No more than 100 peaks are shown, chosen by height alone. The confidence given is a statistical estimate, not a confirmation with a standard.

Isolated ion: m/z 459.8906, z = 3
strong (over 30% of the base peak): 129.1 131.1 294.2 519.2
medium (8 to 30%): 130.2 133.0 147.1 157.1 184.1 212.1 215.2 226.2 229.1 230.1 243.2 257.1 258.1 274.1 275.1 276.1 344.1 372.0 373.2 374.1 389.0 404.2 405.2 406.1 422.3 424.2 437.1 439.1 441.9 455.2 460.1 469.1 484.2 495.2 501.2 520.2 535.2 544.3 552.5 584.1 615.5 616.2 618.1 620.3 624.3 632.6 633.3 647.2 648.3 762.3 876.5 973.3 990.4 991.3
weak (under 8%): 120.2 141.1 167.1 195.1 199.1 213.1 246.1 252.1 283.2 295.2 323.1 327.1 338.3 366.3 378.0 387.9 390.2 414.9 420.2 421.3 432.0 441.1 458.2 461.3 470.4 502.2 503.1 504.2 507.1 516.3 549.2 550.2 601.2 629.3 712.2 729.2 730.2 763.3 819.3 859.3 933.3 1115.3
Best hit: LC[Carbamidomethyl]NNNDKPQFK
Assignment confidence: 99%
Chemical formula: C58H92N18O19S
Share of listed intensity explained: 36%
Bonds covered: 9 of 10
Matched peaks: {"147.1": "y1 +K", "294.2": "y2 +F", "519.2": "y4 +PQ", "647.2": "y5 +K", "762.3": "y6 +D", "876.5": "y7 +N", "439.1": "y7++", "990.4": "y8 +N", "552.5": "y9++ +N", "632.6": "y10++ +C[Carbamidomethyl]", "274.1": "b2 +LC[Carbamidomethyl]", "859.3": "b7", "129.1": "y1-H2O", "404.2": "y3-H2O", "501.2": "y4-H2O", "246.1": "a2", "422.3": "y3 or y10+++", "616.2": "b5 or b10++", "520.2": "y4 13C", "648.3": "y5 13C", "763.3": "y6 13C", "991.3": "y8 13C"}

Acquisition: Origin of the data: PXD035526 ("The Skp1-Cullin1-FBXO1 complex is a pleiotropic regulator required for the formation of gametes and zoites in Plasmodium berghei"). Sampled organism(s): Plasmodium berghei anka. Formaldehyde-fixed parasites lysed in RIPA, anti-HA magnetic bead immunoprecipitation, on-bead urea reduction/alkylation and trypsin digestion, C18 desalting; nanoLC-ESI-MS/MS DDA on Q Exactive Plus or Orbitrap Fusion Lumos, 90 min C18 gradient. Sample details: strain: ANKA; extract: anti-HA co-immunoprecipitation. Low-resolution MS/MS; allow 0.5 m/z on fragment masses.